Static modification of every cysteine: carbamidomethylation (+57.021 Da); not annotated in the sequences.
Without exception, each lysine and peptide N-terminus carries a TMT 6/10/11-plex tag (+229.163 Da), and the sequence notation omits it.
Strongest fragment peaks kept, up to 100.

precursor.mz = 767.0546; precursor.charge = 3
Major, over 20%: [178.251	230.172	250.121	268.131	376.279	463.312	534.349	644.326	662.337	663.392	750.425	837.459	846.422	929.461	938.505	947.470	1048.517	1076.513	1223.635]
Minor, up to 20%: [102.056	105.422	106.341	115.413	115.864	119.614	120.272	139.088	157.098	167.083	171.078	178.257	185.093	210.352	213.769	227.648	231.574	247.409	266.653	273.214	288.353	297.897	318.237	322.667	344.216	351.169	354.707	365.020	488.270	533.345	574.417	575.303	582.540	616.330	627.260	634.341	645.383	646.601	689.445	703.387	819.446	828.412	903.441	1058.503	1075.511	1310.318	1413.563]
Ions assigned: -
Ranked matches: no peptide assigned
Precursor neutral mass: 2298.142 Da

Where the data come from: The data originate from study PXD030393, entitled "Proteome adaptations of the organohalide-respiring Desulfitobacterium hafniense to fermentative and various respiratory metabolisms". This sample is of Desulfitobacterium hafniense DCB-2 origin. Sample details: strain: DCB-2; material: cells; extract: OFF-Gel peptide fraction; fraction: 02. Enzyme: trypsin. Measured on Orbitrap Fusion Lumos (HCD).